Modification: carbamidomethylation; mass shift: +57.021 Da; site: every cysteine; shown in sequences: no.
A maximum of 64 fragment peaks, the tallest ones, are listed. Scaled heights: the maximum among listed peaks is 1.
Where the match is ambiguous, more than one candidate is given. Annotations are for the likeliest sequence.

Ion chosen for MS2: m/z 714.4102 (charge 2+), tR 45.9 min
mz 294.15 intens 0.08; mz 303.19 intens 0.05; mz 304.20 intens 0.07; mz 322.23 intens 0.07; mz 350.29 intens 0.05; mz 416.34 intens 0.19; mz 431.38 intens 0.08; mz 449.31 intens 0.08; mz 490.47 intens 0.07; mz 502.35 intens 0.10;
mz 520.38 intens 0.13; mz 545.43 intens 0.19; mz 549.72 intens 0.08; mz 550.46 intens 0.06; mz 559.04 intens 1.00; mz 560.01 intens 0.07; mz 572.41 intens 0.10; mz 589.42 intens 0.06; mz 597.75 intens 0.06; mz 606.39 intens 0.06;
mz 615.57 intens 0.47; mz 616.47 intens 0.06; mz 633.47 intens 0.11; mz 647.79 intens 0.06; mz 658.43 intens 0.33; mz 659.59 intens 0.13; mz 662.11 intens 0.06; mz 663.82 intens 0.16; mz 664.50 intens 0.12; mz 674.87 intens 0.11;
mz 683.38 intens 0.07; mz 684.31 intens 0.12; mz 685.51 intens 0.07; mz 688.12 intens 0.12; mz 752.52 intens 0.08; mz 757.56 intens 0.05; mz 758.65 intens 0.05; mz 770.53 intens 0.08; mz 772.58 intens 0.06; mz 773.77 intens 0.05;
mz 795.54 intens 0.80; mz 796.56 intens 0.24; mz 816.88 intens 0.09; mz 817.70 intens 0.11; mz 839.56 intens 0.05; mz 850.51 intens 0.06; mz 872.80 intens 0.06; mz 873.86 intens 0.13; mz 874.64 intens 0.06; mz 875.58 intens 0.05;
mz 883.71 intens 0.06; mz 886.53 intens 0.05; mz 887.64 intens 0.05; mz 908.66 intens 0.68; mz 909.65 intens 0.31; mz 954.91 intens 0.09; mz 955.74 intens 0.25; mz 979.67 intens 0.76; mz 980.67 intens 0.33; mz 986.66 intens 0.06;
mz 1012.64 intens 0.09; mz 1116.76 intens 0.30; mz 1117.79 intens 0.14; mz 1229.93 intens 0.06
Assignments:
294.15,b3-H2O
303.19,y3
416.34,y4
431.38,b4-H2O
449.31,b4
490.47,y9(2+)
502.35,b5-H2O
520.38,b5
545.43,y5
559.04,y10(2+)
615.57,y11(2+)
633.47,b6
658.43,y6
659.59,y6 13C
752.52,b7-H2O
770.53,b7
795.54,y7
796.56,y7 13C
883.71,b8
908.66,y8
909.65,y8 13C
979.67,y9
980.67,y9 13C
1012.64,b9
1116.76,y10
1117.79,y10 13C
1229.93,y11
Proposed peptide: TPLHALHLELGAR
Confidence in the match: 99%
PTMs: none | Formula: C64H106N20O17 | Share of listed intensity explained: 70% | Backbone bonds with an ion: 9 of 12 | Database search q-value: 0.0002 | Measured neutral mass: 1426.806 Da

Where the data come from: Digest: trypsin. Fragment tolerance: 0.5 m/z.